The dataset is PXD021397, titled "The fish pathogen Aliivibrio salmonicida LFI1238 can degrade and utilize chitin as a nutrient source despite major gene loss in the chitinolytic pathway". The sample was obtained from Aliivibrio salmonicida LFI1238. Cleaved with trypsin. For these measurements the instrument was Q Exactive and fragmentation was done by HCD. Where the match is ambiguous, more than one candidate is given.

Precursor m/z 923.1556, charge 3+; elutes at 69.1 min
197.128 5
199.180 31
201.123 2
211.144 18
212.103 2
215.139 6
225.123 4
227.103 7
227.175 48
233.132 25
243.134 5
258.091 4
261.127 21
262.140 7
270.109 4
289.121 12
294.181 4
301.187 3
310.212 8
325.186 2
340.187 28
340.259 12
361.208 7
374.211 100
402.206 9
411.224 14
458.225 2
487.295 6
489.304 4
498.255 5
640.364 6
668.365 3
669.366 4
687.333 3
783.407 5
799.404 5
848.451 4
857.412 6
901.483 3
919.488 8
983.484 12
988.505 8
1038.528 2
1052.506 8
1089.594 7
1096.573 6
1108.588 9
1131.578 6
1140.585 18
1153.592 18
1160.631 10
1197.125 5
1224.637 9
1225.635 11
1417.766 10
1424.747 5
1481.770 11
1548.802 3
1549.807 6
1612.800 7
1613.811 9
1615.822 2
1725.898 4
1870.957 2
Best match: ILIIPEISM(ox)LISYNVSDSTIQVM(ox)R
Confidence in the match: about even
Next best: EIGAVIGVSESRVSQIHSQSMQRLR (less likely)
Another sequence also explains some of the peaks.
Measured neutral mass: 2766.445 Da
Fragment ions (best match): {"b2": 227.175, "a2": 199.180, "b3": 340.259, "y9-CH4SO": 988.505, "y9": 1052.506}
Another precursor seems to contribute: IIM(ox)LPLEASGLMGSIAGIAEM(ox)FKVDK (3+), giving y2 262.140, y3 361.208, b3 374.211, b4 487.295, y4 489.304, y6 783.407, y8 983.484, y9 1096.573, y10 1153.592, y11 1224.637, y13 1424.747, y14 1481.770, y15 1612.800, y16 1725.898